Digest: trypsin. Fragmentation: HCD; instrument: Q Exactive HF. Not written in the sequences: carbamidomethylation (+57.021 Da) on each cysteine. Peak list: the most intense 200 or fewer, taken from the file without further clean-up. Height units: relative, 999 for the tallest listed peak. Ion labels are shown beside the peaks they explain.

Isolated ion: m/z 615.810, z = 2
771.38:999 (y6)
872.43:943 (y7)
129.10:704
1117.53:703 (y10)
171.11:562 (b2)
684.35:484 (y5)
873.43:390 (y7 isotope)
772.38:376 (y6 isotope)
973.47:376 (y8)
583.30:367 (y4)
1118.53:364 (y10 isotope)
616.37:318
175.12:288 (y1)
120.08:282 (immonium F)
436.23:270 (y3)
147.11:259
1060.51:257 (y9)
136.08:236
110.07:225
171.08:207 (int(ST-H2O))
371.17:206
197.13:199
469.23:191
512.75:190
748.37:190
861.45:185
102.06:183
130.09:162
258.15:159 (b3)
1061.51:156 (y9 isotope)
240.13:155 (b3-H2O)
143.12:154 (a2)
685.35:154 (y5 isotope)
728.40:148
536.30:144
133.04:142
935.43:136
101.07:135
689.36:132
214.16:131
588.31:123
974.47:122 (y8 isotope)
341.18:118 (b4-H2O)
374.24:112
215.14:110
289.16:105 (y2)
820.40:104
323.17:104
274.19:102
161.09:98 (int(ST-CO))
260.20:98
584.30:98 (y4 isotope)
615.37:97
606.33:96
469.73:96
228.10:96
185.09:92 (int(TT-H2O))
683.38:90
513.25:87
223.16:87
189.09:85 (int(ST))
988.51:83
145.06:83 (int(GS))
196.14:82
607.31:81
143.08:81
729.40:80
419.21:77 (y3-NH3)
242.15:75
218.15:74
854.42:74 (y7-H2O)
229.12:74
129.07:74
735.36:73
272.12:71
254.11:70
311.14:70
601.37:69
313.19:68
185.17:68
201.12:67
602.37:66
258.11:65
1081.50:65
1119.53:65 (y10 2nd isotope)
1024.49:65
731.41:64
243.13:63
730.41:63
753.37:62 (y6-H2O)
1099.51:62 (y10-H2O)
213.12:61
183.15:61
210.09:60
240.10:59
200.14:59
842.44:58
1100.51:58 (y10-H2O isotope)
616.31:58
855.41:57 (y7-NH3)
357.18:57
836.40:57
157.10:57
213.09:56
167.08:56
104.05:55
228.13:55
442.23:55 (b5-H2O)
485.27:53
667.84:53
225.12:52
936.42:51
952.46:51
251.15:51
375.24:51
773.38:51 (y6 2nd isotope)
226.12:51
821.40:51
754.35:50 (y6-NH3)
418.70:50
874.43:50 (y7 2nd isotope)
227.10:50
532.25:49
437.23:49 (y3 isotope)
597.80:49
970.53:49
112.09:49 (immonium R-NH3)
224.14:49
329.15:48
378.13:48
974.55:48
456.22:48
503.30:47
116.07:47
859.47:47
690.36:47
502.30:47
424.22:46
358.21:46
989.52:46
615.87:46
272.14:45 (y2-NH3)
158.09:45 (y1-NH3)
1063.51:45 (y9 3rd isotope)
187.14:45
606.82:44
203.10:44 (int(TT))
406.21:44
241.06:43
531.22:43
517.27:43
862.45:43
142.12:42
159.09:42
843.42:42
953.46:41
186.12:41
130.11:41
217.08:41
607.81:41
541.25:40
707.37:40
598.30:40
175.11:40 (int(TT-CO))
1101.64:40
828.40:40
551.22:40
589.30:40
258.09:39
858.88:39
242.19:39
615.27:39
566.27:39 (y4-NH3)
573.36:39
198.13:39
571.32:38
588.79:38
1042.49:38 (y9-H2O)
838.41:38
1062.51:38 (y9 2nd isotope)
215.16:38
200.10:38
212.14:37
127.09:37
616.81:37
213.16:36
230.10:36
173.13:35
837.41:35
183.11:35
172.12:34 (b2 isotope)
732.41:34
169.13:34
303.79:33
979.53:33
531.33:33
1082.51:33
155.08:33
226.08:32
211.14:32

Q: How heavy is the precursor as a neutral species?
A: Neutral mass: 1229.605 Da; formula: (m/z − 1.00728) × 2.

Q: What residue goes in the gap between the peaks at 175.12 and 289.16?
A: gap=114.04; residue=asparagine (N); residue mass=114.04

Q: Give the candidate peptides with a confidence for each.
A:
  LGSTTSTFFNR | very strong, 99%